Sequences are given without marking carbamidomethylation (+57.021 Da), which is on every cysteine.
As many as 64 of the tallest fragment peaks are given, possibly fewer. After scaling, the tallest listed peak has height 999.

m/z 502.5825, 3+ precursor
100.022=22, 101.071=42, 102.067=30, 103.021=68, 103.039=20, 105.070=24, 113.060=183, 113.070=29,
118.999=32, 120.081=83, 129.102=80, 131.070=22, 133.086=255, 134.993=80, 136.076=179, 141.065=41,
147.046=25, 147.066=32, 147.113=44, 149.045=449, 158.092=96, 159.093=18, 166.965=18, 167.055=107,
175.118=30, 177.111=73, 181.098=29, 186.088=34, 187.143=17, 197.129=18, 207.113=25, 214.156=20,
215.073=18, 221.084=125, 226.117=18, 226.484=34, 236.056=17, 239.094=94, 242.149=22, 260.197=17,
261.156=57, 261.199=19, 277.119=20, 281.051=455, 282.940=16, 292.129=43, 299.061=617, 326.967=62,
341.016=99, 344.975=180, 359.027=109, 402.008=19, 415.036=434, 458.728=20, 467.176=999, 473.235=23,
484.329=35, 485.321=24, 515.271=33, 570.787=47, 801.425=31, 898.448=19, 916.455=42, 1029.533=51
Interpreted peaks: y1 (147.113) | y2 (261.156) | y4 (473.235) | y7 (801.425) | y8 (916.455) | y8++ (458.728) | y9 (1029.533) | y9++ (515.271) | b2 (186.088) | y1-H2O (129.102) | y8-H2O (898.448) | y10-NH3++ (570.787) | a2 (158.092) | immonium Q (101.071) | immonium Y (136.076)
Sequence: NAYQLDTARPDNK
Conf.: good
Other possibilities: n/a
PTMs: none | Calculated mass: 1504.7270 Da | Backbone bonds with an ion: 7 of 12 | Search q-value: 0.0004 | From protein: Protein DIA2 (DIA2, Q08496) | Location: 58-70 | Neutral mass: 1504.726 Da | Residues whose order the peaks leave open: N1-A2, Y3-Q4, T7-R9, P10-D11

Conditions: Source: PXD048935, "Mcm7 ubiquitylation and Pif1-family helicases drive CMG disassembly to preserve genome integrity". The analysed material came from Saccharomyces cerevisiae. Proteins were subjected to digestion with trypsin. Instrument | Orbitrap Exploris 480.